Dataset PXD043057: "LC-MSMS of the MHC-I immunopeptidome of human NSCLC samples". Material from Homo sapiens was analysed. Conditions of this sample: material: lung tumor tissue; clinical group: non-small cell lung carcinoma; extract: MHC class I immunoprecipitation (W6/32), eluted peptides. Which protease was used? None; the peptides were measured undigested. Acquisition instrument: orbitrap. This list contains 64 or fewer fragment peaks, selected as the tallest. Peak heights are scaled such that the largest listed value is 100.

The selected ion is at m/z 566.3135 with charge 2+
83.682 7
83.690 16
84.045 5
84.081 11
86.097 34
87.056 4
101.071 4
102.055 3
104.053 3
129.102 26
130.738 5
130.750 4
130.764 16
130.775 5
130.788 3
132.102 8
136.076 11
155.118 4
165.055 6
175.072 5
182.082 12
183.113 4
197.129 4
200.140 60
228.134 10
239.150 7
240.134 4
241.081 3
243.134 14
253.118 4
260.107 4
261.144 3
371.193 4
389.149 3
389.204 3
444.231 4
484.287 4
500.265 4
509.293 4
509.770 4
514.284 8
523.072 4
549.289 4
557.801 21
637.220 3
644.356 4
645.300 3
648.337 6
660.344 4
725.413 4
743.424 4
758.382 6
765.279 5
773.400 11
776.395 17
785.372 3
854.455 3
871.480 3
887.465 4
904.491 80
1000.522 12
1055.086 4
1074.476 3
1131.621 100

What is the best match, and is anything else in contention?
NIKQKMQEL (prob. 0.99)

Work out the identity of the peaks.
immonium E-H2O: 84.045
immonium K-NH3: 84.081
immonium L/I: 86.097
a1: 87.056
immonium Q: 101.071
immonium E: 102.055
immonium M: 104.053
y1: 132.102
a2: 200.140
b2: 228.134
y2-H2O: 243.134
int. MQ: 260.107
y2: 261.144
y3-H2O: 371.193
int. MQE: 389.149
y3: 389.204
y7-NH3(2+): 444.231
b4: 484.287
y8(2+): 509.293
prec-NH3(2+): 557.801
y5: 648.337
b6-H2O: 725.413
b6: 743.424
y6-H2O: 758.382
y6: 776.395
b7-NH3: 854.455
b7: 871.480
y7-NH3: 887.465
y7: 904.491
b8: 1000.522
prec: 1131.621

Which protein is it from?
Anillin (ANLN, Q9NQW6), residues 715 to 723.

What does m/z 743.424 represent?
m/z 743.424 corresponds to b6, i.e. the first 6 residues (NIKQKM), charge 1+.

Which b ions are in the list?
b2, b4, b6, b7 and b8.

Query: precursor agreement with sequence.
Expected m/z 566.3132; deviation +0.6 ppm.